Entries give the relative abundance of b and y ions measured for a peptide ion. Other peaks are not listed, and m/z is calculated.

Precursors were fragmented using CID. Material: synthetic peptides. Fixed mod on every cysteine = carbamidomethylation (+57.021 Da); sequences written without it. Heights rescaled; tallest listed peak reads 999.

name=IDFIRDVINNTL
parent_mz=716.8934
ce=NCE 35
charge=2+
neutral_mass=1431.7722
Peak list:
229.118	30 [b2]
233.150	20 [y2]
347.193	20 [y3]
376.187	20 [b3]
461.235	110 [y4]
486.779	10 [b8 2+]
489.271	20 [b4]
543.801	30 [b9 2+]
574.320	90 [y5]
600.822	80 [b10 2+]
602.838	60 [y10 2+]
645.372	80 [b5]
651.346	999 [b11 2+]
660.351	220 [y11 2+]
673.388	80 [y6]
760.399	20 [b6]
788.415	30 [y7]
859.467	270 [b7]
944.516	60 [y8]
972.551	629 [b8]
1057.600	20 [y9]
1086.594	160 [b9]
1200.637	90 [b10]
1204.668	10 [y10]

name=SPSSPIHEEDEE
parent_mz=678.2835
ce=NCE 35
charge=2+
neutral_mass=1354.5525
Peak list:
272.124	20 [b3]
277.103	39 [y2]
359.156	78 [b4]
392.130	39 [y3]
418.201	20 [b8 2+]
499.209	98 [y8 2+]
521.173	39 [y4]
540.236	137 [b10 2+]
542.725	20 [y9 2+]
569.293	137 [b6]
586.241	255 [y10 2+]
604.757	999 [b11 2+]
634.768	196 [y11 2+]
650.215	235 [y5]
706.352	98 [b7]
787.274	196 [y6]
835.394	59 [b8]
964.437	196 [b9]
997.411	372 [y8]
1079.464	313 [b10]
1084.443	137 [y9]
1171.475	98 [y10]
1208.507	235 [b11]

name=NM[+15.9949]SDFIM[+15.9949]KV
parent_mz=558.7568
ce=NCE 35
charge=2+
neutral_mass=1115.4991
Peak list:
246.181	108 [y2]
253.654	54 [y4 2+]
262.086	162 [b2]
327.188	108 [y5 2+]
384.702	81 [y6 2+]
393.217	999 [y3]
428.218	216 [y7 2+]
464.145	54 [b4]
500.217	837 [b8 2+]
501.735	135 [y8 2+]
506.301	108 [y4]
611.213	27 [b5]
653.369	81 [y5]
724.297	81 [b6]
768.396	108 [y6]
855.428	378 [y7]
871.332	189 [b7]
999.427	54 [b8]

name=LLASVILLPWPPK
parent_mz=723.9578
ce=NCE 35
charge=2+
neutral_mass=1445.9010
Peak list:
227.175	30 [b2]
244.166	60 [y2]
298.213	30 [b3]
341.218	959 [y3]
385.245	30 [b4]
484.313	200 [b5]
527.298	30 [y4]
597.397	230 [b6]
610.874	50 [y11 2+]
624.350	859 [y5]
667.416	10 [y12 2+]
710.481	480 [b7]
737.434	929 [y6]
823.565	400 [b8]
850.519	440 [y7]
920.618	20 [b9]
963.603	899 [y8]
1062.671	80 [y9]
1106.697	999 [b10]
1149.703	110 [y10]
1203.750	30 [b11]
1220.740	140 [y11]

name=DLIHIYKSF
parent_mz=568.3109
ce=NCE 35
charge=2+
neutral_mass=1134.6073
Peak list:
166.086	90 [y1]
229.118	260 [b2]
253.118	460 [y2]
342.202	60 [b3]
381.213	220 [y3]
397.713	999 [y6 2+]
442.255	120 [b7 2+]
454.255	739 [y7 2+]
479.261	669 [b4]
485.771	999 [b8 2+]
510.797	500 [y8 2+]
544.277	629 [y4]
592.345	759 [b5]
657.361	569 [y5]
755.409	649 [b6]
794.420	729 [y6]
883.504	799 [b7]
907.504	130 [y7]
970.536	150 [b8]

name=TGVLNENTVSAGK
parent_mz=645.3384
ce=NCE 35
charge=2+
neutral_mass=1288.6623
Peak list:
204.134	146 [y2]
258.145	360 [b3]
275.171	186 [y3]
362.203	613 [y4]
371.229	146 [b4]
460.228	27 [y9 2+]
461.272	213 [y5]
485.272	107 [b5]
516.770	400 [y10 2+]
562.320	226 [y6]
566.304	266 [y11 2+]
594.815	53 [y12 2+]
614.314	146 [b6]
676.362	426 [y7]
728.357	27 [b7]
805.405	613 [y8]
829.405	40 [b8]
919.448	999 [y9]
928.473	160 [b9]
1015.505	120 [b10]
1032.532	626 [y10]
1086.543	120 [b11]
1131.600	13 [y11]
1143.564	40 [b12]

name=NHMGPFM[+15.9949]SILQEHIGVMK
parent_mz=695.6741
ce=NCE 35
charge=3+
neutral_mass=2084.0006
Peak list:
217.625	21 [y4 2+]
252.109	144 [b2]
269.116	21 [b5 2+]
278.153	41 [y2]
342.650	51 [b6 2+]
377.222	21 [y3]
383.150	103 [b3]
407.218	41 [y7 2+]
416.167	31 [b7 2+]
434.243	82 [y4]
440.171	51 [b4]
471.247	31 [y8 2+]
516.226	51 [b9 2+]
527.789	82 [y9 2+]
537.224	103 [b5]
547.327	134 [y5]
572.768	51 [b10 2+]
584.331	41 [y10 2+]
627.847	247 [y11 2+]
636.797	62 [b11 2+]
684.292	999 [b6]
701.318	41 [b12 2+]
769.848	134 [b13 2+]
774.899	82 [y13 2+]
813.429	185 [y7]
823.426	227 [y14 2+]
826.390	165 [b14 2+]
831.328	72 [b7]
851.936	917 [y15 2+]
854.900	31 [b15 2+]
904.435	206 [b16 2+]
917.457	773 [y16 2+]
918.360	762 [b8]
941.487	196 [y8]
969.955	124 [b17 2+]
985.986	31 [y17 2+]
1031.444	31 [b9]
1054.571	124 [y9]
1144.528	21 [b10]
1167.655	21 [y10]
1254.688	10 [y11]
1401.723	21 [y12]

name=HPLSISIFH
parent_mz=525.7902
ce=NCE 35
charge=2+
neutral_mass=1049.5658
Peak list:
156.077	130 [y1]
235.119	519 [b2]
252.134	10 [y4 2+]
303.145	150 [y2]
308.676	10 [y5 2+]
348.203	30 [b3]
352.192	20 [y6 2+]
408.734	20 [y7 2+]
416.229	30 [y3]
435.235	170 [b4]
448.255	120 [b8 2+]
457.261	999 [y8 2+]
503.261	190 [y4]
548.319	20 [b5]
616.345	40 [y5]
635.351	20 [b6]
703.377	250 [y6]
748.435	70 [b7]
816.461	529 [y7]
895.504	250 [b8]
913.514	280 [y8]

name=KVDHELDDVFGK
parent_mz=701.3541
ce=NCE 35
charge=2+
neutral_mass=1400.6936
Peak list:
204.134	85 [y2]
343.198	322 [b3]
351.203	390 [y3]
450.271	626 [y4]
476.722	102 [b8 2+]
480.257	152 [b4]
526.256	85 [b9 2+]
530.259	186 [y9 2+]
565.298	694 [y5]
587.772	457 [y10 2+]
599.791	85 [b10 2+]
609.299	254 [b5]
628.301	220 [b11 2+]
637.307	643 [y11 2+]
680.325	203 [y6]
722.383	119 [b6]
793.409	423 [y7]
837.410	559 [b7]
922.452	372 [y8]
952.437	728 [b8]
1051.505	491 [b9]
1059.510	999 [y9]
1174.537	339 [y10]
1198.574	491 [b10]
1255.595	186 [b11]
1273.606	186 [y11]

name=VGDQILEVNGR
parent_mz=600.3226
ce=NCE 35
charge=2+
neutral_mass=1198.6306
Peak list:
232.140	40 [y2]
272.124	60 [b3]
346.183	220 [y3]
400.183	90 [b4]
445.252	310 [y4]
464.764	30 [y8 2+]
513.267	280 [b5]
522.278	30 [y9 2+]
550.788	20 [y10 2+]
574.294	490 [y5]
626.351	130 [b6]
687.378	999 [y6]
755.393	120 [b7]
800.462	250 [y7]
854.462	110 [b8]
928.521	30 [y8]
968.505	20 [b9]
1043.548	10 [y9]
1100.569	20 [y10]

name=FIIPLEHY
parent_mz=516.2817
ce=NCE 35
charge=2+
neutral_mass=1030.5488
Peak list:
182.081	50 [y1]
261.160	340 [b2]
319.140	140 [y2]
329.663	70 [y5 2+]
374.244	230 [b3]
386.205	90 [y6 2+]
425.745	100 [b7 2+]
658.320	999 [y5]
713.423	30 [b6]
771.404	360 [y6]
850.482	90 [b7]